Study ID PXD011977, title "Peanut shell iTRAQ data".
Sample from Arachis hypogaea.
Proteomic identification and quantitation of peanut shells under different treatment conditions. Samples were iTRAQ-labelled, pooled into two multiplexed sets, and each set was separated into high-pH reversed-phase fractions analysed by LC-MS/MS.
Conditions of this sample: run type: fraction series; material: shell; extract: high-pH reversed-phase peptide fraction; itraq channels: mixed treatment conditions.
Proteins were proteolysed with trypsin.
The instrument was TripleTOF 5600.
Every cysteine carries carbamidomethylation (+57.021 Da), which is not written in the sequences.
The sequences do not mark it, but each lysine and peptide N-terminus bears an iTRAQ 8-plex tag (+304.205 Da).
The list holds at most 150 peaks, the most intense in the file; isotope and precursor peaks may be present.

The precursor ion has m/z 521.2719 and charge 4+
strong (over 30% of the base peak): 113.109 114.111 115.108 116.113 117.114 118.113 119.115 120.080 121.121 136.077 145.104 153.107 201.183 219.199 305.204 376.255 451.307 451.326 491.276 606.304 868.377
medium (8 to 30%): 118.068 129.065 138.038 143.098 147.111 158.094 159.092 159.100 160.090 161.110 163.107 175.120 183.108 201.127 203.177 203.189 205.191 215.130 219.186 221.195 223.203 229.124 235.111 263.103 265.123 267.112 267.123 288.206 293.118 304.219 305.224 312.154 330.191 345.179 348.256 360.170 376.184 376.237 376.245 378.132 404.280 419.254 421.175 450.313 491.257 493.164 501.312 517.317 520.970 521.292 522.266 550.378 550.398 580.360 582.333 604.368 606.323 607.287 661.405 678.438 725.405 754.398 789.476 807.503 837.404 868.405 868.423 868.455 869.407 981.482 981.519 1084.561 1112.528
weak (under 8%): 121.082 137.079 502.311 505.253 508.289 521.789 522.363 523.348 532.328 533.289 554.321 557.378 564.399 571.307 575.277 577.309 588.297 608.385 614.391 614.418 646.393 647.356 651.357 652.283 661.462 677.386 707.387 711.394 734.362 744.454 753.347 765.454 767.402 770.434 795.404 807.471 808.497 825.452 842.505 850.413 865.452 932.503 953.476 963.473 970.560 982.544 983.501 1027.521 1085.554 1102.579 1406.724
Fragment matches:
* 136.077 = Y immonium
* 451.326 = y1
* 115.108 = reporter
* 118.113 = reporter
* 113.109 = reporter
* 121.121 = reporter
* 117.114 = reporter
* 606.304 = b3
* 116.113 = reporter
* 491.276 = b2
* 119.115 = reporter
* 114.111 = reporter
* 981.482 = b6
* 550.378 = y2
* 1112.528 = b7
* 376.245 = b1
* 376.184 = internal FDL
* 807.503 = y4
* 868.405 = b5
* 348.256 = a1
* 421.175 = internal YEQ
* 678.438 = y3
* 789.476 = y4-H2O
* 378.132 = internal N(deam)DF
* 1084.561 = y6-NH3
* 970.560 = y5
* 137.079 = Y immonium isotope
* 963.473 = b6-H2O
* 588.297 = b3-H2O
First choice: AN(deam)DFDLMYEQVK (99%)
Monoisotopic mass: 2081.0601 Da | Precursor mass error: -0.8 ppm | Explained intensity: 34% | Backbone bonds with an ion: 10 of 11 | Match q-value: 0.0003 | Protein match: Phosphoribulokinase (Ahy_Scaffold1g107368, A0A444WVJ5) | Residues: 139-150